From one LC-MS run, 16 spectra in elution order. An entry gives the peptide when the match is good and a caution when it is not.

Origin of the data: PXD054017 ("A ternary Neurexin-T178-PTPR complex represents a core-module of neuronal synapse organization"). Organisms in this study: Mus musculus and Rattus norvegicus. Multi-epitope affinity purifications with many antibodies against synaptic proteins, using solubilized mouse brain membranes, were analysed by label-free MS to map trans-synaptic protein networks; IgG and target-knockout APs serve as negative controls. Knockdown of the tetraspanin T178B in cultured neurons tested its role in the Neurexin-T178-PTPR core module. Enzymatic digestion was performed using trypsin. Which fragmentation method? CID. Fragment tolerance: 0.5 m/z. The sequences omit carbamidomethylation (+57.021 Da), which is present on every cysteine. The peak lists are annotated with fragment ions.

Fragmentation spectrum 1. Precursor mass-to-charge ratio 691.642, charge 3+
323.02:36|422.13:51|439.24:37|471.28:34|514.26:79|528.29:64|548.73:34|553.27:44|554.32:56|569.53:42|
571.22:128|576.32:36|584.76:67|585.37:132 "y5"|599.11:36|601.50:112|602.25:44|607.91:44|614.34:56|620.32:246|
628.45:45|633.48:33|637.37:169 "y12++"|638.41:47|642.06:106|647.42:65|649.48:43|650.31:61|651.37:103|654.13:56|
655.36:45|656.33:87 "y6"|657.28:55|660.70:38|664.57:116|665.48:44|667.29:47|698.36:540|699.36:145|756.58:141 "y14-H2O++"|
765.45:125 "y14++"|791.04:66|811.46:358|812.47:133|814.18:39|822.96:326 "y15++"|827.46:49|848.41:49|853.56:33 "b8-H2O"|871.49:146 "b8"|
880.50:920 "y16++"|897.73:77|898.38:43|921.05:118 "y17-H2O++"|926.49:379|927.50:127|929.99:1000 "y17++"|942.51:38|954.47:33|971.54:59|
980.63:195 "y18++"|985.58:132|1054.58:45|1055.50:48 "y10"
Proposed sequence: LTVDDQQAM(ox)T(-h2o)GQMAGDHTR (confidence 45%); alternatively LTVDDQQAM(ox)TGQMAGD(-h2o)HTR (confidence 20%); alternatively LTVDDQQAM(ox)TGQMAGDHT(-h2o)R (confidence 10%); alternatively LTVDDQQAMT(-h2o)GQM(ox)AGDHTR (confidence 5%)
Too few site-determining ions to place the modification firmly.

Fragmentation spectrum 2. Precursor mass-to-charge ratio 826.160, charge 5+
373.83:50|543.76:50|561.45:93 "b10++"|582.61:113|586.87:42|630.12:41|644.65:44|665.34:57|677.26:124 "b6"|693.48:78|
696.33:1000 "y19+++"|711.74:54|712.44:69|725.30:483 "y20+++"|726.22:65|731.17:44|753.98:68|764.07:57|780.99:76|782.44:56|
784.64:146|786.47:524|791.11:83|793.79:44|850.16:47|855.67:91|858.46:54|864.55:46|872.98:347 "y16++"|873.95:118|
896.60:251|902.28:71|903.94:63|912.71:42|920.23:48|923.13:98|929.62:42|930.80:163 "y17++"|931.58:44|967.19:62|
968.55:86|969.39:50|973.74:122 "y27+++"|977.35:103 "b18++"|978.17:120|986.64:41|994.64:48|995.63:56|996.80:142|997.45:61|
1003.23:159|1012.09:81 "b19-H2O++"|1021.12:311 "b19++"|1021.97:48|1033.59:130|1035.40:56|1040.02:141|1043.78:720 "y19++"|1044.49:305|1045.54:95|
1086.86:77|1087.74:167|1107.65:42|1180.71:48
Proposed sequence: HQPGQESTQQSDVTEDGESPEDPSGTEGQLSEEEKPEK at M+1 (confidence 85%)

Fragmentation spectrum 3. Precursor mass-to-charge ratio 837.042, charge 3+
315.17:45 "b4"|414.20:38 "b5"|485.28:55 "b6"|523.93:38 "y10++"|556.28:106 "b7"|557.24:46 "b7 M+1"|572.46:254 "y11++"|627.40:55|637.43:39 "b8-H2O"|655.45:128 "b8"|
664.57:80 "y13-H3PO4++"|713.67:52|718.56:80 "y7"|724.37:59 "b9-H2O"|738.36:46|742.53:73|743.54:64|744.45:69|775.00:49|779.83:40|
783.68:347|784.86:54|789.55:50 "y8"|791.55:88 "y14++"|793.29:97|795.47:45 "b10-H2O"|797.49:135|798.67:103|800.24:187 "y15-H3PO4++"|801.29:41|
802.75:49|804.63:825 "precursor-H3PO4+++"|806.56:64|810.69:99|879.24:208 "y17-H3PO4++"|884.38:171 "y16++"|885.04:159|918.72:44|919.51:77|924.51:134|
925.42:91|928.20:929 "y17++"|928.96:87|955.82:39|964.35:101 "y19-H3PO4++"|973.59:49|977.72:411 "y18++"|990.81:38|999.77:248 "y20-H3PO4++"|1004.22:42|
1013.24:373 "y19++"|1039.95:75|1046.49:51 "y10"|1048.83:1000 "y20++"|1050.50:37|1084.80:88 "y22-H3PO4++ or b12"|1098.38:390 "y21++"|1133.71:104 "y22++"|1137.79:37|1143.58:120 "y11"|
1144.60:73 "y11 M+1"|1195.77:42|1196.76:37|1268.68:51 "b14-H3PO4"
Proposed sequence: DGAAVAAVSADRDS(ph)PPCAGLNATSR (confidence 60%)

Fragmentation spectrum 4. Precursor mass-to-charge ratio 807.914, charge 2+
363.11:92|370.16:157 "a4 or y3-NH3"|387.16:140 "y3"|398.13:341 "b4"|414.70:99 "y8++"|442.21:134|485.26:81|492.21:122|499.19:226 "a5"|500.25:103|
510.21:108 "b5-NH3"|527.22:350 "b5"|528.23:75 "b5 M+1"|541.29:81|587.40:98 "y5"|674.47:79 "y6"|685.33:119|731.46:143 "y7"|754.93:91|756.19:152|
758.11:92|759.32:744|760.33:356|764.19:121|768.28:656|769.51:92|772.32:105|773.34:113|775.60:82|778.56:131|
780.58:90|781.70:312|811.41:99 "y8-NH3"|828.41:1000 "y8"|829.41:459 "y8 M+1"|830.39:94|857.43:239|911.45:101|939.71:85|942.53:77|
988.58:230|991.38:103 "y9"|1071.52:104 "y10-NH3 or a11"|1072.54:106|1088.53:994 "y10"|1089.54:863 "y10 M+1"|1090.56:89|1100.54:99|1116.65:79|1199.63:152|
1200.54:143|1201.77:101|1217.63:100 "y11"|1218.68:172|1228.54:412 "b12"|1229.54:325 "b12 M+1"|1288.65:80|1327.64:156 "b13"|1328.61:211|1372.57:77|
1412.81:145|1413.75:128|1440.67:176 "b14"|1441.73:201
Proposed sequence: (fo)-VGGREPYPGSAEVIR (confidence 80%)

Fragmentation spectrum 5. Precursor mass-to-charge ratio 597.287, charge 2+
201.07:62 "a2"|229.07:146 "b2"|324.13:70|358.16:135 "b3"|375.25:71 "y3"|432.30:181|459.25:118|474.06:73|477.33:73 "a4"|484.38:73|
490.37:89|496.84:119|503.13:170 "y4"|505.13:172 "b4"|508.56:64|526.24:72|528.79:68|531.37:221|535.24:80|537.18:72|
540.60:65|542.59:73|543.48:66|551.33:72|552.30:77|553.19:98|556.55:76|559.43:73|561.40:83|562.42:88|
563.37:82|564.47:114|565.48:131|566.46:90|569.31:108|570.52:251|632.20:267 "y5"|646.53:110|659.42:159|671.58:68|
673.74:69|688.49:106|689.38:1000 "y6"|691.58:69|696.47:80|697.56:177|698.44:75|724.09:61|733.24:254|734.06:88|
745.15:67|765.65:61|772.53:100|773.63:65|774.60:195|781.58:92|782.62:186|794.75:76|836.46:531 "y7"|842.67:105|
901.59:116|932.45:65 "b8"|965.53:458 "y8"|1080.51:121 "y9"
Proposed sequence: LDEFGEQLS(fo)K (confidence 90%)

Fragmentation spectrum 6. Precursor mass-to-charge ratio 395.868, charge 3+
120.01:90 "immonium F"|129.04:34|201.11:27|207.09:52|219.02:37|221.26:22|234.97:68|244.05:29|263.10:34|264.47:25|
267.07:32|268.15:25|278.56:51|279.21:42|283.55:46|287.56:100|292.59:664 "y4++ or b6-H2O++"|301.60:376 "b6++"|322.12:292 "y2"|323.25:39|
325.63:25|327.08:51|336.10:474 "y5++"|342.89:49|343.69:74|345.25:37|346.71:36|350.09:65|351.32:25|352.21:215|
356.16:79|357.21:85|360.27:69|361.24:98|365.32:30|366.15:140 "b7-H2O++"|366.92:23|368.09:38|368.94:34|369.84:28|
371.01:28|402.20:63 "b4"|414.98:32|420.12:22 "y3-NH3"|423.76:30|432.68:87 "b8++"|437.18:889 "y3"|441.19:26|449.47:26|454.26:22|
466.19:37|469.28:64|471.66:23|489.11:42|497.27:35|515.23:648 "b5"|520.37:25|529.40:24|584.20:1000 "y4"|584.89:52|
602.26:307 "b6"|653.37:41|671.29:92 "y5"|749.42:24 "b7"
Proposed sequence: KTGS(fo)ISFDFR (confidence 55%); alternatively KT(fo)GSISFDFR (confidence 25%)
Too few site-determining ions to place the modification firmly.

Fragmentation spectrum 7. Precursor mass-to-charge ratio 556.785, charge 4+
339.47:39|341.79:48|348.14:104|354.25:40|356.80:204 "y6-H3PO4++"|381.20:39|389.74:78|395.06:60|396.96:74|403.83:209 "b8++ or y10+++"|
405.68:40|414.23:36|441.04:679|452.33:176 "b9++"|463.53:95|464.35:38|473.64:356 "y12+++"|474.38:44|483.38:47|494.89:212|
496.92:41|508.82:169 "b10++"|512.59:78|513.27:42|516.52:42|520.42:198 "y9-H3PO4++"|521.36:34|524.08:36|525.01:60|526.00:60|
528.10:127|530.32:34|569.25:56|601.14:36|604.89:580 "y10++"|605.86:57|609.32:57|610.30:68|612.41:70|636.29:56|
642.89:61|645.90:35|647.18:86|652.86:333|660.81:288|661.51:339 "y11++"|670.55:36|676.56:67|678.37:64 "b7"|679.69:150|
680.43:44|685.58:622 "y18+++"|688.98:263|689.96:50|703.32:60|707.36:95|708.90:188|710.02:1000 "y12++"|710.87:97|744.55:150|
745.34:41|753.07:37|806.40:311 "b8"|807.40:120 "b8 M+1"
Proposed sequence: VAAGHELQPLAIVDQRPS(ph)SR (confidence 50%); alternatively VAAGHELQPLAIVDQRPSS(ph)R (confidence 45%)
Too few site-determining ions to place the modification firmly.

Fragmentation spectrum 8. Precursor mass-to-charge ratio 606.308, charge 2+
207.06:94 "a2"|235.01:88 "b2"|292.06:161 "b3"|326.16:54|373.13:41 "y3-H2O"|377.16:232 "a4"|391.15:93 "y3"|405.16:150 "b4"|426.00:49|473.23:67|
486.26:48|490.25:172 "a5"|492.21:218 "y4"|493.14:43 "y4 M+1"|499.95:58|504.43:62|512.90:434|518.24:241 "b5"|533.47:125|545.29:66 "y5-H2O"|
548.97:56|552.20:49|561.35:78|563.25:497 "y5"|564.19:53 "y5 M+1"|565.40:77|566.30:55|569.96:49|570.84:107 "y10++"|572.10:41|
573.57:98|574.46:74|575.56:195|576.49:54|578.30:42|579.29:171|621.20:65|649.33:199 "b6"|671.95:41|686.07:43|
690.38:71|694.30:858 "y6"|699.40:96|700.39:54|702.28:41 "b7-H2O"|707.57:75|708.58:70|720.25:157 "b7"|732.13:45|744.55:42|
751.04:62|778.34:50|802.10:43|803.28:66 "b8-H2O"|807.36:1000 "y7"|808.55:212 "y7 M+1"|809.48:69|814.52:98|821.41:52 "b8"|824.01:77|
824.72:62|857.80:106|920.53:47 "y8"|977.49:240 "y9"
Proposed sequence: AYGILMATTS(fo)R (confidence 55%); alternatively AYGILMATT(fo)SR (confidence 35%)
Too few site-determining ions to place the modification firmly.

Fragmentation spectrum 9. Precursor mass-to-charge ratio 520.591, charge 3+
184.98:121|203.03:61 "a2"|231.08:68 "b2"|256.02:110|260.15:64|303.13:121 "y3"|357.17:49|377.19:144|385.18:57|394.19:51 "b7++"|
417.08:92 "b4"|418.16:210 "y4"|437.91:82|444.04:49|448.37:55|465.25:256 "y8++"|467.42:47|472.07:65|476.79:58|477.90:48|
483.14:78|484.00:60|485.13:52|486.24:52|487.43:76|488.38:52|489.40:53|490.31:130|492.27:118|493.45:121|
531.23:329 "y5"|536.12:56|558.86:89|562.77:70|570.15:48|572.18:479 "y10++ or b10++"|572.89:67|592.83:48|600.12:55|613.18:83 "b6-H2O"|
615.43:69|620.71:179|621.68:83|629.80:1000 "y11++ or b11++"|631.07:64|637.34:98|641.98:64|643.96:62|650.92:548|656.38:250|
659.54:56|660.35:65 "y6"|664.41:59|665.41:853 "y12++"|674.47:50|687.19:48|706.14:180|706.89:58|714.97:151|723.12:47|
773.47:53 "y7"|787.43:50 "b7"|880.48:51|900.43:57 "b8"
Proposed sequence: DS(fo)ADTLRLELDAGR (confidence 65%); alternatively (fo)-DSADTLRLELDAGR (confidence 25%)
Too few site-determining ions to place the modification firmly.

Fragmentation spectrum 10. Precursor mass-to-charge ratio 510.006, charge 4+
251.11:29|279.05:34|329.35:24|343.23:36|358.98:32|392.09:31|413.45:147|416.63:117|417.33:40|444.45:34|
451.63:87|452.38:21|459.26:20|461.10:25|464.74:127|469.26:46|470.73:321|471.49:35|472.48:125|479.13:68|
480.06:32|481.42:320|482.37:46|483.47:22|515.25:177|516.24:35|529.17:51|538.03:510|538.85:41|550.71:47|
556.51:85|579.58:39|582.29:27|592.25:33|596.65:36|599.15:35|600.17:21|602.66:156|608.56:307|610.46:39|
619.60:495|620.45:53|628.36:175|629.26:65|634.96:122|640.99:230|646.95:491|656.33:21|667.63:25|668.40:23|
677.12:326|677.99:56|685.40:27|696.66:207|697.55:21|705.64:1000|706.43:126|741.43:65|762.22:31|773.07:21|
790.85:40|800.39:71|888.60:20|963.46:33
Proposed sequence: unassigned

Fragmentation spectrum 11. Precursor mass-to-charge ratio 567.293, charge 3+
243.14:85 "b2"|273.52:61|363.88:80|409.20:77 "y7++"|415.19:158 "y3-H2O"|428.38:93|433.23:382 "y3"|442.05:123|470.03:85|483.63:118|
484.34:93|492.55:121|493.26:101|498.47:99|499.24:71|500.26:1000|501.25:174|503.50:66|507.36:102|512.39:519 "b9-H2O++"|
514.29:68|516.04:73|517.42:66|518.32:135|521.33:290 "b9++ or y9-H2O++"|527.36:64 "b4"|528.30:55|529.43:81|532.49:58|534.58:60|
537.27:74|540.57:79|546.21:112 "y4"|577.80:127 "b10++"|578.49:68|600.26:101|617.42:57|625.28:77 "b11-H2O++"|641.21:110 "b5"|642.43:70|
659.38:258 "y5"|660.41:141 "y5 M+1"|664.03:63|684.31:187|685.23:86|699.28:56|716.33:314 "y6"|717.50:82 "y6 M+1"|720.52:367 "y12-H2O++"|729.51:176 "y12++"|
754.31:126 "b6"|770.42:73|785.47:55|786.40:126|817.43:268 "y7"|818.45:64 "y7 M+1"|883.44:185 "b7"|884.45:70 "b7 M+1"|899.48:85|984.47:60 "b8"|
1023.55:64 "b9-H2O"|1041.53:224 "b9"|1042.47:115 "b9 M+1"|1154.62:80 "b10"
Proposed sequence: LEFHNIETGIIT(fo)ER (confidence 85%)

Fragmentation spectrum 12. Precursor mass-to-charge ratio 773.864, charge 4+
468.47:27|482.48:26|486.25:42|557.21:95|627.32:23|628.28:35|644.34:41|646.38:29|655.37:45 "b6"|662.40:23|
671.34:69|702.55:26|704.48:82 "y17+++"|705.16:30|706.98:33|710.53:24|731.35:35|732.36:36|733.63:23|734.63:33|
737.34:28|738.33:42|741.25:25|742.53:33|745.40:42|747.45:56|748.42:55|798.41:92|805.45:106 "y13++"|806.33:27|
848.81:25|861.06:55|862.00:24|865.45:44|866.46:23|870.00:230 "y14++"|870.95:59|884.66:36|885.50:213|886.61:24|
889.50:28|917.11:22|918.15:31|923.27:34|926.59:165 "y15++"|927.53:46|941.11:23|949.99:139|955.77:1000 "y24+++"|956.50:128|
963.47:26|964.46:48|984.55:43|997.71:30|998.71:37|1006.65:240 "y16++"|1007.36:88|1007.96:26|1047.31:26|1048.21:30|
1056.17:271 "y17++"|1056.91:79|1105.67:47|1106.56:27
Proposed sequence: QVPDKSNIVVCLENGQWSSHETFCEK at M+1 (confidence 98%)

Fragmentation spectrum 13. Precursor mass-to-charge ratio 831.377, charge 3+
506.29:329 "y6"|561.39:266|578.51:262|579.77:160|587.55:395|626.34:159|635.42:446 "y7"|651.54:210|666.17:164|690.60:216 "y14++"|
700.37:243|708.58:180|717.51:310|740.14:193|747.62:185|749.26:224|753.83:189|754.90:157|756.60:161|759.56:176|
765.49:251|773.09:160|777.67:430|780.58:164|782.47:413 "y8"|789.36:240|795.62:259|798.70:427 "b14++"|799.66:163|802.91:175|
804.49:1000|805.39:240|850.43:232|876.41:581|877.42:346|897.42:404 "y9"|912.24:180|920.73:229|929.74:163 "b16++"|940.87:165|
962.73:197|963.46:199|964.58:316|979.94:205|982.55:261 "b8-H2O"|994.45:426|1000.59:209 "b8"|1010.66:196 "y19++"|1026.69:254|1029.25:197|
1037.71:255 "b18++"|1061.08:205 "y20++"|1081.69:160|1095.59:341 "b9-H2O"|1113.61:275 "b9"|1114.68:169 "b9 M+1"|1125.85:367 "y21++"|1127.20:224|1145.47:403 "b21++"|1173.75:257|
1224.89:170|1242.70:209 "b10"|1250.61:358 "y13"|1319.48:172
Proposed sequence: EIETYHNLLEGGQE(-h2o)DFESSGAGK (confidence 45%); alternatively EIETYHNLLE(-h2o)GGQEDFESSGAGK (confidence 30%)
Too few site-determining ions to place the modification firmly.

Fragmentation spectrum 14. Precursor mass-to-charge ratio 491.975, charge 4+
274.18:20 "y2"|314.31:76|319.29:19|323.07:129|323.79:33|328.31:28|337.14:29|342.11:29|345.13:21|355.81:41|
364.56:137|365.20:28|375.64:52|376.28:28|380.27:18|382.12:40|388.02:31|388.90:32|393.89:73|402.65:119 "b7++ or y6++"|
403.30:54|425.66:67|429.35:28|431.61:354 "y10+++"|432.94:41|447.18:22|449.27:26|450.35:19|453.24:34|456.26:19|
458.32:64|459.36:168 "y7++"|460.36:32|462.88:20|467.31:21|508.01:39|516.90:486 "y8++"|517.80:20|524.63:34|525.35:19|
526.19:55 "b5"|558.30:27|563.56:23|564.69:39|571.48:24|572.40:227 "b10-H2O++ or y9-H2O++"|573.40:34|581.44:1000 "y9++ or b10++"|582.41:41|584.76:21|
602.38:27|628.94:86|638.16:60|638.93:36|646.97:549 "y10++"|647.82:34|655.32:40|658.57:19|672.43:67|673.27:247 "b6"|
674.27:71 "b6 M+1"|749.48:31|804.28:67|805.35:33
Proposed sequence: SHEN(deam)GFMEDLDKTWVR (confidence 85%)

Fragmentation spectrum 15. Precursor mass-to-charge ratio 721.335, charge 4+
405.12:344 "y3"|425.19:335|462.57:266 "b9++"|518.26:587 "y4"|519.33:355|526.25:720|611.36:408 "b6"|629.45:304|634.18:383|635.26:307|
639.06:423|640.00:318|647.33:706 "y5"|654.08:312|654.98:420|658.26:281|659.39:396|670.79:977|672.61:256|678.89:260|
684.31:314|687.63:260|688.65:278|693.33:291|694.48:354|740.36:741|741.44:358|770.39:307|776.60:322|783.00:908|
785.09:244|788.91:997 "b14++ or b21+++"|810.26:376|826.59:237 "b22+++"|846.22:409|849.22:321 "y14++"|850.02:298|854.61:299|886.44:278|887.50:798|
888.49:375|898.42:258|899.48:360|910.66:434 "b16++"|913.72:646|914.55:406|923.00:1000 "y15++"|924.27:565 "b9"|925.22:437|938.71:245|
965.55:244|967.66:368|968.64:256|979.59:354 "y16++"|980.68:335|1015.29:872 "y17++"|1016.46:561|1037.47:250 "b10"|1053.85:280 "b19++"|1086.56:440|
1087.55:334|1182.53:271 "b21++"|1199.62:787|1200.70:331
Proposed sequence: GHTDAEIEAIFTKYDQDGDQELTER at M+1 (confidence 99%)

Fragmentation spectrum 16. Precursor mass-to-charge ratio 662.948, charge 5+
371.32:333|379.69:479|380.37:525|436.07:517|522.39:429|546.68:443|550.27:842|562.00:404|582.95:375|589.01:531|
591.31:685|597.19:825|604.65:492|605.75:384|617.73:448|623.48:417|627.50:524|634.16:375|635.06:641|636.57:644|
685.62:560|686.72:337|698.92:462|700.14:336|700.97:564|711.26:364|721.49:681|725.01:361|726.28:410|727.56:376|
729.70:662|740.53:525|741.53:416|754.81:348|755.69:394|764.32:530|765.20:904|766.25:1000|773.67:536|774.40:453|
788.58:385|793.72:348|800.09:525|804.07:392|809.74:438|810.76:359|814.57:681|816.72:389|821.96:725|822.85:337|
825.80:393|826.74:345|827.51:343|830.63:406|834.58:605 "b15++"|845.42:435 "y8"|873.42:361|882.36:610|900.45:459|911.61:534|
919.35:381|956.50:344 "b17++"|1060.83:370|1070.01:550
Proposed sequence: IITHPNFN(deam)GNTLDNDIMLIKLSSPATLNSR (confidence 50%); alternatively IITHPN(deam)FNGNTLDNDIMLIKLSSPATLNSR (confidence 10%); alternatively IITHPNFNGN(deam)TLDNDIMLIKLSSPATLNSR (confidence 10%)
Too few site-determining ions to place the modification firmly.